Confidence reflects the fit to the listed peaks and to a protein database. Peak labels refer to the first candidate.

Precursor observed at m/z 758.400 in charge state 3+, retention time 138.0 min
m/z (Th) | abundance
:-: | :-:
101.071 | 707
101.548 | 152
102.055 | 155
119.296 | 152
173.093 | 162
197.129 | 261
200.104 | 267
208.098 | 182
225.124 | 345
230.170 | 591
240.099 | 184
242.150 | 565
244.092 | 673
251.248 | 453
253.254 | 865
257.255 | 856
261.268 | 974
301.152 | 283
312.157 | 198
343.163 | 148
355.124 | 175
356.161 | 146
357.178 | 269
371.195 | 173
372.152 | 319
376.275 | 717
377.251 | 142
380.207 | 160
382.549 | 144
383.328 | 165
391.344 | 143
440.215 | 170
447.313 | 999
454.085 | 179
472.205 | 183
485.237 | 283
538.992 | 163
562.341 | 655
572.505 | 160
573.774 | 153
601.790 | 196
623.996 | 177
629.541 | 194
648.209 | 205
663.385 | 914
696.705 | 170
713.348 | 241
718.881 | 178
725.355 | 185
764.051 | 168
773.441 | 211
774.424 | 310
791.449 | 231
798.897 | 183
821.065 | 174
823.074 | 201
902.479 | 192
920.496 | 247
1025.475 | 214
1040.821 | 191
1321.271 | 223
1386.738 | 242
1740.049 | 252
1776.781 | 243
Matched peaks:
376.275	y1
447.313	y2
562.341	y3
663.385	y4
791.449	y5
920.496	y6
242.150	b2
485.237	b4
713.348	b6
773.441	y5-H2O
774.424	y5-NH3
902.479	y6-H2O
225.124	b2-NH3
301.152	internal-TAQ
343.163	internal-DQV
357.178	internal-NEL
371.195	internal-QLE
372.152	internal-QNE
472.205	internal-NELD
101.071	imm(Q)
102.055	imm(E)
230.170	cleaved tag
Leading candidate: LQNELDQVTAQLEQTDAK(tmt) - 0.99
Mods: a TMT 6/10/11-plex tag on K18
Backbone bonds with an ion: 9 of 17
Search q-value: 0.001
Protein match: Myosin heavy chain (MGAL_10B062845, A0A8B6EPW8)
Location: 810-827
Protein's organism: Mytilus galloprovincialis
Residues whose order the peaks leave open: L1-Q2, N3-E4, L5-D6, Q7-L12

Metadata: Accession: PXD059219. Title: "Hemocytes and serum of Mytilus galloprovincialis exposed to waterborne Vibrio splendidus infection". Organism: Mytilus galloprovincialis. The sample: run type: fraction series; material: hemocytes; tmt mix: 5 control and 5 Vibrio splendidus infected pools; fraction: high pH fraction 3. Proteolysis was carried out with trypsin. Acquisition was done on LTQ Orbitrap Elite.